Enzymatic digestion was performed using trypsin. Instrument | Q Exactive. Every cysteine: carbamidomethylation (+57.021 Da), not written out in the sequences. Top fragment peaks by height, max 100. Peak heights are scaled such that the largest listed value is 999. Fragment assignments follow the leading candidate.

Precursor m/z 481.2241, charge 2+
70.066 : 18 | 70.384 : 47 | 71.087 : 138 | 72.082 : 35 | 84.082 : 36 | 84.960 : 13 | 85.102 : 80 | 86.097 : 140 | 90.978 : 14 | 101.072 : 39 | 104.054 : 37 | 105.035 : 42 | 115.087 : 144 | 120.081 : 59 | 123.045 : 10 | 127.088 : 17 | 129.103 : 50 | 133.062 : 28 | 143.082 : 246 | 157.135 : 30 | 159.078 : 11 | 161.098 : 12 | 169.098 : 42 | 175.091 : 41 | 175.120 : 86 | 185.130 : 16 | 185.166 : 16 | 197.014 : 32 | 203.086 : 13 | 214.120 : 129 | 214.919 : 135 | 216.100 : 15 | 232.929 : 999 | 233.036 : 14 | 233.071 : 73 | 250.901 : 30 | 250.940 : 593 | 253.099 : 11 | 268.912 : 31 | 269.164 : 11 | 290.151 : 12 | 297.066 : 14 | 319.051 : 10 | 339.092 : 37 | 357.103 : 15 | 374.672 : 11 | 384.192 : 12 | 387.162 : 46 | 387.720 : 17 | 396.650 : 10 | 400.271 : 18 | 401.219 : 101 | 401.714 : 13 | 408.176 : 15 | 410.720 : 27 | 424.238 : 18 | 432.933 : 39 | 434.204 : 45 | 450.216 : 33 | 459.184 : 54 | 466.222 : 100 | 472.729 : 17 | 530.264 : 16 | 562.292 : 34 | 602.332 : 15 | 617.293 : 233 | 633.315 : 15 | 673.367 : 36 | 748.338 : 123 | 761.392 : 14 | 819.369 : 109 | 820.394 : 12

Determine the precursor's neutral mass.
The neutral mass is 960.434 Da, from (m/z − 1.00728) × 2.

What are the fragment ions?
175.120: y1+ +R
401.219: y3+ +PE
530.264: y4+ +E
617.293: y5+ +S
748.338: y6+ +M
374.672: y6++
819.369: y7+ +A
143.082: b2+ +AA
214.120: b3+ +A
384.192: y3-NH3+
115.087: a2+
70.066: imm P
104.054: imm M

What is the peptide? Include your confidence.
AAAMSEPER
Est. probability: 99%
Likely also present: AAFASDPKR (2+), giving b3+ 290.151, y3+ 400.271, y5+ 602.332, y6+ 673.367